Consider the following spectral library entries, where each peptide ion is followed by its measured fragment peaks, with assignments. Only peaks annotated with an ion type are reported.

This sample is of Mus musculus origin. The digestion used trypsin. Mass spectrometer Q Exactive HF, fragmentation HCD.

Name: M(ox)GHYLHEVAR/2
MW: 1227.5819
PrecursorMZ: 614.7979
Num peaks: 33
175.118 26 y1
195.088 5 internal-GH
246.157 12 y2
273.133 8 internal-HY-CO
278.125 33 b3-CH4SO
301.129 12 internal-HY
324.114 6 b3-H2O
342.122 31 b3
345.222 20 y3
358.154 6 internal-GHY
378.166 4 b6(2+)
414.216 4 internal-HYL
441.187 10 b4-CH4SO
444.241 9 y7(2+)
474.268 33 y4
477.191 18 a4
505.188 13 b4
512.769 77 y8(2+)
541.283 23 y9(2+)
554.271 11 b5-CH4SO
582.798 86 precursor-CH4SO(2+)
590.278 6 a5
594.304 5 y5-NH3
605.795 9 precursor-H2O(2+)
611.326 76 y5
618.271 9 b5
724.411 88 y6
820.373 5 b7-CH4SO
884.369 8 b7
887.475 100 y7
983.431 5 b8
1024.534 8 y8
1081.550 9 y9
Probability correct: 99%